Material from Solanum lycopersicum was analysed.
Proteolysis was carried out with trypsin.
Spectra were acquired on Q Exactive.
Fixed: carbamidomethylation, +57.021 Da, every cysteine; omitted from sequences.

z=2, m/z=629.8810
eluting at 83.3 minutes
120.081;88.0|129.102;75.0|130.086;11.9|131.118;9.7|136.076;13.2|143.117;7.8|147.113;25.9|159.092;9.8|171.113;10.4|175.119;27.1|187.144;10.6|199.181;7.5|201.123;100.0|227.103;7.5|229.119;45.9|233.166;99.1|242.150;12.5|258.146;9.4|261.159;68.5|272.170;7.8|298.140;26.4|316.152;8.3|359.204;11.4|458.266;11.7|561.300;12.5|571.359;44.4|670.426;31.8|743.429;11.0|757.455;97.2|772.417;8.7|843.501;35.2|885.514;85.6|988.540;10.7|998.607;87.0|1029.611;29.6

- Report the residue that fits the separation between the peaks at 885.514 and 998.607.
  The difference is 113.093, which corresponds to leucine or isoleucine (L/I), residue mass 113.084.

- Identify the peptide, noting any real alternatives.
  FLLQSVIVSPR - high

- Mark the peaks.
  120.081 (imm. F) | 175.119 (y1) | 233.166 (a2) | 242.150 (LQ internal) | 261.159 (b2) | 272.170 (y2) | 359.204 (y3) | 458.266 (y4) | 571.359 (y5) | 670.426 (y6) | 757.455 (y7) | 885.514 (y8) | 998.607 (y9)

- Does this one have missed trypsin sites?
  It has none.

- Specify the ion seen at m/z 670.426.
  m/z 670.426 = y6; the last 6 residues (VIVSPR), charge 1+.

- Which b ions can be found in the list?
  b2.